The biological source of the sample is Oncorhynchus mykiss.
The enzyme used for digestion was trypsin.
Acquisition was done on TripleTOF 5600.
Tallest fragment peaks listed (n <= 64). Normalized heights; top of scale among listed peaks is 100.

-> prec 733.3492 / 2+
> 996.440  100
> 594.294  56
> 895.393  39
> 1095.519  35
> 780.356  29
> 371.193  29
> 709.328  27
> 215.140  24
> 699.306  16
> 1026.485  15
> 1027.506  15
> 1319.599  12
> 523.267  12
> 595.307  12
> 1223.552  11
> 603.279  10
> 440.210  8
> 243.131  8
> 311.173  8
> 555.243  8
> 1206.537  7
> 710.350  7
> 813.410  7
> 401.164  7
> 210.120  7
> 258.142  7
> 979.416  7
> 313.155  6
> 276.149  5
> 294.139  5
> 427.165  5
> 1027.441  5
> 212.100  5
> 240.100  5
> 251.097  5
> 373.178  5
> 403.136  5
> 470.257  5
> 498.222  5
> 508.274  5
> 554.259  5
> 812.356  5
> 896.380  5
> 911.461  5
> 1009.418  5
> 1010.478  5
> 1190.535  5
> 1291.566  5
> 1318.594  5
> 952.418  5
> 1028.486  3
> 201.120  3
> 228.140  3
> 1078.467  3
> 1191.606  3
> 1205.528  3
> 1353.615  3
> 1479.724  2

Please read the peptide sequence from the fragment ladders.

Neutral mass 1464.684 Da (precursor m/z 733.3492, 2+).

Reading from the C-terminal end, the y series starts at water plus a proton (19.018):
y? 523.267: +504.249 = a gap, not read here
y? 594.294: +71.027 = A
y? 709.328: +115.034 = D
y? 780.356: +71.028 = A
y? 895.393: +115.037 = D
y? 996.440: +101.047 = T
y? 1095.519: +99.079 = V
From: last y ion; to: whole peptide (MH+); difference: 370.17 = a gap, not read here

b ions in order from the N-terminus, measured from a proton (1.007):
b2 243.131: +242.124 = a gap that could be E + L/I, or K + N
b3 371.193: +128.062 = Q
b4 470.257: +99.064 = V
b? 1291.566: +821.309 = a gap, not read here
Subtracting water and the last b ion from MH+: 156.11 = R

From b 1291.566, y 523.267 and the neutral mass: 348.13 = a gap, not read here

Combined: [242.124]QVTDADA[348.13]R. These steps give only the mass of each gap.

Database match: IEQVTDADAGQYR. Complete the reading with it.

IE accounts for the 242.124 gap (calc. 242.127).
GQY accounts for the 348.13 gap (calc. 348.143).
Peptide mass: 1464.684 Da (calculated).

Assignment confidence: 99%
Interpreted peaks: a2+ at 215.14, b2+ at 243.13, b3+ at 371.19, b4+ at 470.26, y4+ at 523.27, y5+ at 594.29, y11-H2O++ at 603.28, y6+ at 709.33, y7+ at 780.36, y8+ at 895.39, y9-NH3+ at 979.42, y9+ at 996.44, y10-NH3+ at 1078.47, y10+ at 1095.52, y11-NH3+ at 1206.54, y11+ at 1223.55, b12+ at 1291.57